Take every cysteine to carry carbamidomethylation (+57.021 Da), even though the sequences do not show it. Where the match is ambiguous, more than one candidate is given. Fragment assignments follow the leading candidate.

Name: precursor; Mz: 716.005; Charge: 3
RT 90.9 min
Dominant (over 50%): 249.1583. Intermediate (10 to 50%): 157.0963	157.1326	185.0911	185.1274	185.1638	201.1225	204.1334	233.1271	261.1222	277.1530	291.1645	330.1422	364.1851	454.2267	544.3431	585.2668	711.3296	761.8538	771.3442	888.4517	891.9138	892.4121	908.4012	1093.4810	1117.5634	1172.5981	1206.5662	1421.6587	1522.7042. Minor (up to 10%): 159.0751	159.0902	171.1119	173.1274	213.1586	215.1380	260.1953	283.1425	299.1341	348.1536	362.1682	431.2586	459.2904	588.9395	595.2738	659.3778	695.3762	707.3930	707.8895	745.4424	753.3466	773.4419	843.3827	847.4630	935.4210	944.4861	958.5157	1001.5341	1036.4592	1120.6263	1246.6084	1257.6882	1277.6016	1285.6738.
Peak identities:
157.0963 → int SP-CO
157.1326 → int AI-CO
159.0751 → int TG
159.0902 → immonium W
171.1119 → int IG
173.1274 → int LS-CO
185.0911 → int SP
185.1274 → int AI
201.1225 → int LS
204.1334 → y2
233.1271 → int PY-CO
249.1583 → a2
261.1222 → int PY
277.1530 → b2
291.1645 → y3
330.1422 → int SPY-H2O
348.1536 → int SPY
362.1682 → int PYT
364.1851 → b3
454.2267 → y4
585.2668 → y5
595.2738 → y10-NH3(2+)
711.3296 → y13(2+)
761.8538 → y14(2+)
771.3442 → y6
843.3827 → y15(2+)
891.9138 → y16(2+)
892.4121 → y16(2+) iso1
908.4012 → y7
935.4210 → y17(2+)
1036.4592 → y8
1093.4810 → y9
1206.5662 → y10
1277.6016 → y11
1421.6587 → y13
1522.7042 → y14
Candidates, best first:
* YLSPYTGSAIGQHWMYSGK, confident
Mods: none | Elemental formula: C99H140N24O28S | Share of listed intensity explained: 70% | Backbone bonds with an ion: 15 of 18 | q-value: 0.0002 | Observed mass: 2144.993 Da | Order not shown by the fragments: Y1-L2, G7-S8, G18-K19

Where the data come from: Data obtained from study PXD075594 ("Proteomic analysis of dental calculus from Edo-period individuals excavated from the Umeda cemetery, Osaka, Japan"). Conditions of this sample: organism: Homo sapiens; material: dental calculus (archaeological). Digestion enzyme: trypsin. Spectra were recorded on Q Exactive Plus using HCD fragmentation.